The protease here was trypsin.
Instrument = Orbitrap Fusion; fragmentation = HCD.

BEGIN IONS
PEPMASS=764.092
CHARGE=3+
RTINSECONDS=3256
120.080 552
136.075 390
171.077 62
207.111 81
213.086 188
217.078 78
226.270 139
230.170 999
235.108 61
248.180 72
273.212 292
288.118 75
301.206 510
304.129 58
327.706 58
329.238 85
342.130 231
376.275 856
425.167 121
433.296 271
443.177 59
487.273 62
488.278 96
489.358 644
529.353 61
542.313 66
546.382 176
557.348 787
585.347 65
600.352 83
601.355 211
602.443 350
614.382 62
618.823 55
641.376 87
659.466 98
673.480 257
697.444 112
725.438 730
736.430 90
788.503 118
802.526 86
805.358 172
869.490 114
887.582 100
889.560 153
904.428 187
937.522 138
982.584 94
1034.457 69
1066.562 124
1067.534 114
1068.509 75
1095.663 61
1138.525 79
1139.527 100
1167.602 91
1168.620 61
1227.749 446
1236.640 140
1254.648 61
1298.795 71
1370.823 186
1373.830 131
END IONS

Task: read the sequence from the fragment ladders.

Taking the precursor at m/z 764.092 with its charge of 3+, we get a neutral mass of 2289.254 Da.

y ladder as read from the C-terminus, with water plus a proton (19.018) as the base:
y1 376.275: +357.257 = K(+229.16)
y2 489.358: +113.083 = L/I
y3 602.443: +113.085 = L/I
y4 673.480: +71.037 = A
y5 802.526: +129.046 = E
y6 889.560: +87.034 = S
Gap from the last y ion to MH+: 1400.70 = a gap, left open

b ions, from the N-terminus, starting at a proton (1.007):
b1 329.238: +328.231 = V with the terminal +229.16
b ion 557.348: +228.110 = a mass that would fit D + L/I, or E + V, or M + P
b ion 725.438: +168.090 = a mass that would fit A + P
b ion 937.522: +212.084 = a mass that would fit D + P
b ion 1066.562: +129.040 = E
b ion 1167.602: +101.040 = T
b ion 1254.648: +87.046 = S

Joining the ladders at b 1254.648 and y 889.560: 147.06 = F

Together the steps give [TMT6plex]-V{228.110}{168.090}{212.084}ETSFSEALLK[TMT6plex], with each open stretch written as its mass. Leu and Ile weigh the same, so both are written L.

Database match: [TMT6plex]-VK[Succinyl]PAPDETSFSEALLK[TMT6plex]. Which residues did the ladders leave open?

228.110 = K[Succinyl] (calculated 228.111)
168.090 = PA (calculated 168.090)
212.084 = PD (calculated 212.080)
The peptide's calculated mass is 2289.251 Da.

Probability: 90%
Assignments: 120.080 -> immonium F, 207.111 -> int. SF-CO, 213.086 -> int. PD, 230.170 -> tag ion, 235.108 -> int. SF, 288.118 -> int. SEA, 327.706 -> b3(2+), 329.238 -> b1, 342.130 -> int. PDE, 376.275 -> y1, 443.177 -> int. PDET, 489.358 -> y2, 529.353 -> a2, 557.348 -> b2, 602.443 -> y3, 618.823 -> b9-H2O(2+), 673.480 -> y4, 697.444 -> a4, 725.438 -> b4, 802.526 -> y5, 889.560 -> y6, 937.522 -> b6, 1066.562 -> b7, 1167.602 -> b8, 1236.640 -> b9-H2O, 1254.648 -> b9